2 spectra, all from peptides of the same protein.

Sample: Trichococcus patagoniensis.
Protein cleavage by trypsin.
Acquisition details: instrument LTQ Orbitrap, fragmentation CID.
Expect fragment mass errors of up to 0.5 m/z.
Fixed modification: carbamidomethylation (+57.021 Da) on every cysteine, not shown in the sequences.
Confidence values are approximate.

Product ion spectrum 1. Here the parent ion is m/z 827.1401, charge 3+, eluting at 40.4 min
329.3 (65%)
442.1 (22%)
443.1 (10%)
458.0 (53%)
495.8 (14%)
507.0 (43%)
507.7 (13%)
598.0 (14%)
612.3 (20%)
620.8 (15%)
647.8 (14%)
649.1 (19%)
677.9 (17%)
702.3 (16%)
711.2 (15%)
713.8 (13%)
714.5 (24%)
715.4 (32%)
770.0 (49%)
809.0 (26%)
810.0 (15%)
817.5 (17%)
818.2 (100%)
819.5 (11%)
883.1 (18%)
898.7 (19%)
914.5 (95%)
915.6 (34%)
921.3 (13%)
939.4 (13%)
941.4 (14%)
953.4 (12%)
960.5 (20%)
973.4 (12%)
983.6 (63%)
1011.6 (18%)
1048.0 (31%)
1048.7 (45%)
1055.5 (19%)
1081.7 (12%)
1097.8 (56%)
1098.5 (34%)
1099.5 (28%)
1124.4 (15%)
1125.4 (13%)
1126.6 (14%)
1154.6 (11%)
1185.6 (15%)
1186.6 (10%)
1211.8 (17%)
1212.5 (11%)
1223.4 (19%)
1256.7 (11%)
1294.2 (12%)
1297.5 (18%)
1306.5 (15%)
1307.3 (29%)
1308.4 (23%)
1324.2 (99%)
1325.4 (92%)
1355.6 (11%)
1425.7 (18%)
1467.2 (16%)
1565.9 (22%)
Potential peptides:
#1 TAIVEGLAQKIVAGDVPDTLANKR, probability 0.99
Fragment assignments:
  914.5 y8+
  983.6 y19++
  1097.8 y21++
  458.0 y8++
  770.0 y22+++
  915.6 y8+ isotope
  1048.0 y20++
  1565.9 b16+
  612.3 b12++
  898.7 y17++
  1011.6 b10+
  817.5 y7+
  702.3 y6+
  1185.6 y11+
  647.8 b13++
  1154.6 y22++
  1355.6 y13+
  1256.7 y12+
  1186.6 y11+ isotope

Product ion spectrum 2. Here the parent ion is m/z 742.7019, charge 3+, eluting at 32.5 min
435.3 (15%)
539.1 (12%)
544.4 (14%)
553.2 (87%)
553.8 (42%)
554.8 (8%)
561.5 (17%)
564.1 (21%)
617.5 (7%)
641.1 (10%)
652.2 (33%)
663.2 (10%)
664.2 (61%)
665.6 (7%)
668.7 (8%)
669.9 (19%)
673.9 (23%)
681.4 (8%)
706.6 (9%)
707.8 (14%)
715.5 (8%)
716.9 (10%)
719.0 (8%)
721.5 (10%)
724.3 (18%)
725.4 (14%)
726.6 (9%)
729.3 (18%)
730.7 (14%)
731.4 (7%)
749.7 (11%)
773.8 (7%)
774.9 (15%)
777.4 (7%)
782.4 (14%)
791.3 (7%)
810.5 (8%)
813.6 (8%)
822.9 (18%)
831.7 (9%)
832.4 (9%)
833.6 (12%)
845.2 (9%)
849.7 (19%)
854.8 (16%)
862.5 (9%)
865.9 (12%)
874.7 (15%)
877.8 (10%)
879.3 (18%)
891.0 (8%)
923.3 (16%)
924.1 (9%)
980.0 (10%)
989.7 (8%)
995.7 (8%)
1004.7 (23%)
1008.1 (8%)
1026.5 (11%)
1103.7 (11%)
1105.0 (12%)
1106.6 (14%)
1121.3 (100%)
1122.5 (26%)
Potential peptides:
#1 FAPIHIDEPTPEESVEIM(ox)R, probability 0.99
Fragment assignments:
  1121.3 b10+
  553.2 y9++
  652.2 y11++
  1122.5 b10+ isotope
  1004.7 y17++
  564.1 y4+
  879.3 y7+
  561.5 b10++
  923.3 b8+
  435.3 y3+
  782.4 b14++
  1026.5 b18++
  663.2 y5+
  716.9 y12++
  831.7 b15++
  924.1 b8+ isotope

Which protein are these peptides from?
ATP-dependent Clp protease ATP-binding subunit ClpC (C8U37_12244, A0A2T5IC84).

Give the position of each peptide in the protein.
TAIVEGLAQKIVAGDVPDTLANKR (222-245), FAPIHIDEPTPEESVEIMR (341-359).

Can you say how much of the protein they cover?
covered=43; length=828 residues; coverage=5%